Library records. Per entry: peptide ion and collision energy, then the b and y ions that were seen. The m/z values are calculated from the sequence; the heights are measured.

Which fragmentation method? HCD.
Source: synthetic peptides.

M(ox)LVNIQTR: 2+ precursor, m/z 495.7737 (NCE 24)
175.119; 7% (y1)
261.127; 47% (b2)
276.167; 9% (y2)
360.195; 46% (b3)
365.714; 2% (y6^2)
404.225; 23% (y3)
474.238; 6% (b4)
517.309; 16% (y4)
587.322; 8% (b5)
631.352; 91% (y5)
730.421; 100% (y6)
843.505; 11% (y7)

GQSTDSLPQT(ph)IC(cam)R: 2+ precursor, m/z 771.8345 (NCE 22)
175.119; 5% (y1)
186.087; 7% (b2)
273.119; 4% (b3)
335.150; 20% (y2)
448.234; 2% (y3)
489.194; 6% (b5)
629.248; 3% (y4)
635.779; 2% (y10^2)
679.294; 7% (y11^2)
689.310; 31% (b7)
743.324; 12% (y12^2)
854.359; 100% (y6)
967.443; 11% (y7)
1054.475; 10% (y8)
1169.502; 5% (y9)
1208.520; 2% (b11)
1270.550; 4% (y10)
1357.582; 7% (y11)
1368.550; 2% (b12)

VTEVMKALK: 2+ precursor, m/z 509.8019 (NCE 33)
147.113; 41% (y1)
201.123; 68% (b2)
260.197; 10% (y2)
330.166; 29% (b3)
331.234; 25% (y3)
345.223; 8% (y6^2)
409.744; 17% (y7^2)
429.234; 7% (b4)
459.329; 24% (y4)
460.268; 95% (y8^2)
560.275; 5% (b5)
590.369; 54% (y5)
688.370; 1% (b6)
689.438; 75% (y6)
759.407; 8% (b7)
818.480; 100% (y7)
872.491; 4% (b8)
919.528; 56% (y8)

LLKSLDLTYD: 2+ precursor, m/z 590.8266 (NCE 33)
134.045; 12% (y1)
227.175; 13% (b2)
297.108; 100% (y2)
355.270; 4% (b3)
398.156; 4% (y3)
442.302; 8% (b4)
442.776; 3% (b8^2)
524.308; 3% (b9^2)
555.386; 7% (b5)
670.413; 32% (b6)
783.497; 20% (b7)
884.545; 44% (b8)
954.478; 22% (y8)
1067.562; 4% (y9)

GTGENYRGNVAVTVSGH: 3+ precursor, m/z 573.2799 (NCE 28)
156.077; 98% (y1)
159.076; 46% (b2)
213.098; 28% (y2)
250.627; 5% (y5^2)
300.130; 58% (y3)
300.161; 5% (y6^2)
345.140; 5% (b4)
399.199; 35% (y4)
475.210; 6% (b9^2)
500.246; 97% (y5)
524.744; 11% (b10^2)
548.797; 8% (y11^2)
560.263; 10% (b11^2)
599.315; 69% (y6)
630.328; 22% (y12^2)
660.321; 5% (b13^2)
670.352; 45% (y7)
687.350; 39% (y13^2)
751.871; 14% (y14^2)
769.420; 3% (y8)
778.348; 3% (b7)
780.382; 100% (y15^2)
781.882; 4% (b16^2)
949.412; 14% (b9)
1048.481; 8% (b10)
1119.518; 14% (b11)
1218.586; 4% (b12)

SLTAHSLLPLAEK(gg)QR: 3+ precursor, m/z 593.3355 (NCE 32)
175.119; 12% (y1)
201.123; 10% (b2)
302.171; 1% (b3)
303.178; 10% (y2)
355.695; 2% (b7^2)
373.201; 5% (y5^2)
460.764; 12% (b9^2)
478.270; 33% (y7^2)
510.267; 12% (b5)
545.315; 20% (y3)
597.299; 15% (b6)
617.346; 2% (b12^2)
674.358; 46% (y4)
710.383; 30% (b7)
745.395; 100% (y5)
789.442; 4% (y13^2)
823.467; 65% (b8)
858.479; 31% (y6)
955.532; 45% (y7)
1033.604; 3% (b10)

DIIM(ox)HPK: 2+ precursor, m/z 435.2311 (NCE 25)
147.113; 1% (y1)
229.118; 32% (b2)
244.166; 23% (y2)
321.176; 29% (y5^2)
342.202; 4% (b3)
377.718; 10% (y6^2)
381.224; 9% (y3)
489.238; 3% (b4)
528.260; 31% (y4)
626.297; 7% (b5)
641.344; 100% (y5)

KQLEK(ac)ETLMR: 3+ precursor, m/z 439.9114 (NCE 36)
175.119; 61% (y1)
210.125; 1% (y3^2)
257.161; 14% (b2)
306.159; 67% (y2)
370.245; 18% (b3)
419.243; 66% (y3)
499.287; 19% (b4)
520.291; 100% (y4)
649.334; 46% (y5)
669.393; 10% (b5)
798.436; 2% (b6)
819.439; 4% (y6)

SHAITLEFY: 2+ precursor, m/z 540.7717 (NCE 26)
182.081; 61% (y1)
225.098; 2% (b2)
296.135; 6% (b3)
329.150; 68% (y2)
376.701; 4% (b7^2)
409.219; 9% (b4)
450.235; 2% (b8^2)
458.192; 2% (y3)
510.267; 9% (b5)
623.351; 15% (b6)
752.394; 100% (b7)
899.462; 41% (b8)

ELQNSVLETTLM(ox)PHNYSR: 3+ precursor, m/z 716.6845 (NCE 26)
175.119; 2% (y1)
243.134; 9% (b2)
262.151; 2% (y2)
371.193; 9% (b3)
387.188; 7% (y6^2)
425.214; 3% (y3)
460.706; 6% (y7^2)
485.235; 3% (b4)
517.248; 5% (y8^2)
539.257; 4% (y4)
567.772; 9% (y9^2)
572.267; 6% (b5)
618.296; 38% (y10^2)
671.336; 4% (b6)
676.316; 1% (y5)
682.817; 44% (y11^2)
739.359; 100% (y12^2)
773.369; 42% (y6)
788.893; 34% (y13^2)
832.409; 30% (y14^2)
862.420; 1% (b15^2)
889.431; 47% (y15^2)
913.463; 2% (b8)
920.404; 13% (y7)
953.460; 17% (y16^2)
1033.488; 5% (y8)
1134.536; 4% (y9)
1235.584; 5% (y10)
1364.626; 2% (y11)